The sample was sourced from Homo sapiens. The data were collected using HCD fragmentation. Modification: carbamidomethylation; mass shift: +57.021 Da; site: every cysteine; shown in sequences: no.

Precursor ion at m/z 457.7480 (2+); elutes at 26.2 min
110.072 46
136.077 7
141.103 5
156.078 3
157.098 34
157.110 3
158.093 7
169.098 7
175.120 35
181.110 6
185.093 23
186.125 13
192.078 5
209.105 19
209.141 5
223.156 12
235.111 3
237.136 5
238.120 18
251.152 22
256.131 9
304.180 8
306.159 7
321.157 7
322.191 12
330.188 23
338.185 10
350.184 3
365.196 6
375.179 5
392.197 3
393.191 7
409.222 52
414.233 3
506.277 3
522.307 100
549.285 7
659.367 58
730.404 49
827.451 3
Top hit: SPAHLAYR
Confidence: firm, 99%
Modifications: none
Formula: C41H63N13O11
Monoisotopic mass: 913.4770 Da
Precursor error: +4.9 ppm
Matched intensity: 92%
Cleavages seen: 7 of 7
From protein: Acetyl-coenzyme A thioesterase (ACOT12, Q8WYK0)
Location: 398-405
Precursor neutral mass: 913.481 Da
Order taken from the database: none
Explained peaks: 110.072 -> imm(H) | 136.077 -> imm(Y) | 141.103 -> int(PA-CO) | 157.098 -> a2+ | 157.110 -> y1-H2O+ | 158.093 -> y1-NH3+ | 169.098 -> int(PA) | 175.120 -> y1+ | 181.110 -> int(AH-CO) | 185.093 -> b2+ | 209.105 -> int(AH) | 223.156 -> int(HL-CO) | 235.111 -> int(AY) | 238.120 -> b3-H2O+ | 251.152 -> int(HL) | 256.131 -> b3+ | 306.159 -> int(PAH) | 321.157 -> y2-NH3+ | 322.191 -> int(AHL) | 330.188 -> y5++ | 338.185 -> y2+ | 365.196 -> a4+ | 375.179 -> b4-H2O+ | 392.197 -> y3-NH3+ | 393.191 -> b4+ | 409.222 -> y3+ | 414.233 -> y7++ | 506.277 -> b5+ | 522.307 -> y4+ | 659.367 -> y5+ | 730.404 -> y6+ | 827.451 -> y7+